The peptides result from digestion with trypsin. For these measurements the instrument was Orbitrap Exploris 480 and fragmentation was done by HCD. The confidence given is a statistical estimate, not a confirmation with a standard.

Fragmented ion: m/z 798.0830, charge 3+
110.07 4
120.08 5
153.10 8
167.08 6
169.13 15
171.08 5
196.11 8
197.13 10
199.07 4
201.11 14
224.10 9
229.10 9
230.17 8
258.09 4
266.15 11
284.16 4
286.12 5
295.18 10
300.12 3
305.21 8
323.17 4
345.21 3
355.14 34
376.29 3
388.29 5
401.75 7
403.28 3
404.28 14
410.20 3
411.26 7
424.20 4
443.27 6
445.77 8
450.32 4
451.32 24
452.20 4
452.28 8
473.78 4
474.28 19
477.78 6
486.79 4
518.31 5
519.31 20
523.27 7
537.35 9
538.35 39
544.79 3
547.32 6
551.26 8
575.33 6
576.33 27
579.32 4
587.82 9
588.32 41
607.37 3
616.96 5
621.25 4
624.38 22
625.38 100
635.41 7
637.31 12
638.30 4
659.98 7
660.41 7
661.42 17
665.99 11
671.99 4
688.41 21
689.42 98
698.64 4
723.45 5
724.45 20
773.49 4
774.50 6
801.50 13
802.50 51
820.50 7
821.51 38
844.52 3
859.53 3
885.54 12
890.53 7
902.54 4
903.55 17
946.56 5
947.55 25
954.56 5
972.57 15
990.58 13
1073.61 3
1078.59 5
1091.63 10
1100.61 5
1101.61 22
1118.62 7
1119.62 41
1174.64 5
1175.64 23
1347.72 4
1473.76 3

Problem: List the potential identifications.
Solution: [TMTpro]-VDGLLTSEPMGS[Phospho]PVSSK[TMTpro] 99%

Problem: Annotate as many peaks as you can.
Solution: 451.32 = y1, 538.35 = y2, 625.38 = y3, 724.45 = y4, 821.51 = y5, 411.26 = y5++, 523.27 = y7++, 637.31 = y9++, 404.28 = b1, 519.31 = b2, 576.33 = b3, 689.42 = b4, 802.50 = b5, 903.55 = b6, 990.58 = b7, 1119.62 = b8, 1347.72 = b10, 607.37 = y3-H2O, 890.53 = y6-H3PO4, 445.77 = y6-H3PO4++, 947.55 = y7-H3PO4, 474.28 = y7-H3PO4++, 1078.59 = y8-H3PO4, 1175.64 = y9-H3PO4, 588.32 = y9-H3PO4++, 885.54 = b6-H2O, 972.57 = b7-H2O, 1101.61 = b8-H2O, 1473.76 = b12-H3PO4, 376.29 = a1, 661.42 = a4, 774.50 = a5, 1091.63 = a8, 169.13 = int PV-CO, 197.13 = int PV, 201.11 = int PM-CO, 229.10 = int PM, 266.15 = int PVS-H2O, 284.16 = int PVS, 286.12 = int PMG, 305.21 = whole tag

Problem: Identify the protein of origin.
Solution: Ataxin-2-like protein (ATXN2L, Q8WWM7), residues 583 to 599.

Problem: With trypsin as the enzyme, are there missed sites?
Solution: Zero missed sites.

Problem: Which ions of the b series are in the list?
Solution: b1, b2, b3, b4, b5, b6, b7, b8 and b10.

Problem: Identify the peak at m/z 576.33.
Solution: Assignment for m/z 576.33: b3, i.e. the first 3 residues (VDG), charge 1+.